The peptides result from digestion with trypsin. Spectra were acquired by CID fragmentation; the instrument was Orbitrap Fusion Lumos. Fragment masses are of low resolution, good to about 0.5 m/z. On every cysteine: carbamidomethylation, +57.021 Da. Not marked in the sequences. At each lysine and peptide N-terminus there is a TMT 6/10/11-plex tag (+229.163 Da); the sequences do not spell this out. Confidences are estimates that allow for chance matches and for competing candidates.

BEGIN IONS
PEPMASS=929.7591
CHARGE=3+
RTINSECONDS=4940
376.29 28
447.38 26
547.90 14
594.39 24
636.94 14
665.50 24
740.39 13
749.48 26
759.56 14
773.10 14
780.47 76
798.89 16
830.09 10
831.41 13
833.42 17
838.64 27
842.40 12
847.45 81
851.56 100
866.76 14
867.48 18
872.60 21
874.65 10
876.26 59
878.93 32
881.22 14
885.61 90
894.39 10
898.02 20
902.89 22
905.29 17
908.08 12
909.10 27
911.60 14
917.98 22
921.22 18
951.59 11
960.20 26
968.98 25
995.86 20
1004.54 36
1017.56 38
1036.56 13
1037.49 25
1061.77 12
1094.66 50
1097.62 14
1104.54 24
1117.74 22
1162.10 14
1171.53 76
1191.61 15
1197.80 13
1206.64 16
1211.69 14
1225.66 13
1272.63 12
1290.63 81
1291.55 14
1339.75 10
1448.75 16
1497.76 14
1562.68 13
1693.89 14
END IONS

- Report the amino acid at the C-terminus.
  K, that is, lysine.

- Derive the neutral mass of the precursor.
  The calculation (m/z − 1.00728) × 3 returns 2786.255 Da.

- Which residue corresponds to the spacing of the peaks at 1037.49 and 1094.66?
  The residue matching the gap of 57.17 is glycine (G), residue mass 57.02.

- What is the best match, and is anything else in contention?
  ENENDGESSVGTNMGWADAM(+15.99)AK
How sure: 0.99

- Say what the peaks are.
  y6 at 851.56 | b14++ at 847.45 | b10 at 1290.63 | y5 at 780.47 | b15++ at 876.26 | y8 at 1094.66 | b7 at 1017.56 | b17++ at 1004.54 | y1 at 376.29 | b14-H2O++ at 838.64 | y12++ at 749.48 | y2 at 447.38 | b16-H2O++ at 960.20 | b16++ at 968.98 | y7 at 1037.49 | y4 or b11-H2O++ at 665.50 | b8 at 1104.54 | y3 at 594.39 | y14-H2O++ or y6-H2O at 833.42 | y13++ at 798.89 | b12 at 1448.75 | b9 at 1191.61 | b13-H2O++ at 773.10 | b14 at 1693.89 | b20-H2O++ at 1162.10 | y8++ at 547.90 | b10 13C at 1291.55 | b19++ at 1097.62 | y12 at 1497.76 | b5 at 831.41 | y9 at 1225.66 | y12-H2O++ at 740.39 | b21-H2O++ at 1197.80 | y18++ at 1036.56 | b13 at 1562.68 | y14++ at 842.40 | b10-H2O at 1272.63 | y10 at 1339.75

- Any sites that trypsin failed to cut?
  It has none.

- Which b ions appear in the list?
  b5, b7, b8, b9, b10, b12, b13, b14, b15, b16, b17 and b19.

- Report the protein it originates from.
  RRP15-like protein (RRP15, Q9Y3B9), residues 77 to 98.